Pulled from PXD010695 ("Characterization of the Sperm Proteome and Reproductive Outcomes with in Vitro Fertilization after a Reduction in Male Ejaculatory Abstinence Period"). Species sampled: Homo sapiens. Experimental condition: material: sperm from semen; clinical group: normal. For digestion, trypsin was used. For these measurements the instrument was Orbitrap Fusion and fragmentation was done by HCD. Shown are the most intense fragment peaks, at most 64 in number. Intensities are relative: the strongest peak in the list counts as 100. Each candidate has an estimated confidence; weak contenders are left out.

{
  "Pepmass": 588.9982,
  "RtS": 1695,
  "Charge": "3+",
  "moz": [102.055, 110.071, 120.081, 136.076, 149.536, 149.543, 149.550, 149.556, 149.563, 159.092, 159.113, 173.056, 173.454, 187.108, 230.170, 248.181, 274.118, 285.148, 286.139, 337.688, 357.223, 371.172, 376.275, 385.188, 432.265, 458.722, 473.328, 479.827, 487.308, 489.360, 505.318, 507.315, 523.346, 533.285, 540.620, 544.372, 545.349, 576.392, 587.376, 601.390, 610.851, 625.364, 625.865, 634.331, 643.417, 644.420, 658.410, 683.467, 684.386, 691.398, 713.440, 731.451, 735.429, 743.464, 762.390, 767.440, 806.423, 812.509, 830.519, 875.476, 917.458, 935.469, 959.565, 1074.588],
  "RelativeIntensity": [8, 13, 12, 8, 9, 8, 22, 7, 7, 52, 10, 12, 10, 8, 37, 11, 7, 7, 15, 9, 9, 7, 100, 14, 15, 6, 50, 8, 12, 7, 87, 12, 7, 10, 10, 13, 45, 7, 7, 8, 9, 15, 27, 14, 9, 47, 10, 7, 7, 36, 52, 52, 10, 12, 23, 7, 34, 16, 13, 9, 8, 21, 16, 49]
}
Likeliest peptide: [+229.1629]-TTIVSVEDWEK[+229.1629]
Confidence: 99%
Modified residues: a TMT 6/10/11-plex tag on the N-terminus and a TMT 6/10/11-plex tag on K11
Theoretical neutral mass: 1763.9711 Da
Intensity explained: 60%
Backbone bonds with an ion: 9 of 10
Source protein: E3 ubiquitin-protein ligase RNF123 (RNF123, Q5XPI4)
Position in protein: 1293-1303
Taxon: Homo sapiens
Residues whose order the peaks leave open: T1-T2
Peak identities:
y(1) +K[+229.1629]: 376.275
y(2) +E: 505.318
y(3) +W: 691.398
y(4) +D: 806.423
y(5) +E: 935.469
b(2) +[+229.1629]-TT: 432.265
b(3) +I: 545.349
b(4) +V: 644.420
b(5) +S: 731.451
b(6) +V: 830.519
b(7) +E: 959.565
b(8) +D: 1074.588
y(2)-H2O: 487.308
y(3)-NH3²⁺: 337.688
y(5)-H2O: 917.458
b(5)-H2O: 713.440
b(6)-H2O: 812.509
internal-VS-CO: 159.113
internal-VS: 187.108
immonium E: 102.055
immonium W: 159.092
intact tag: 230.170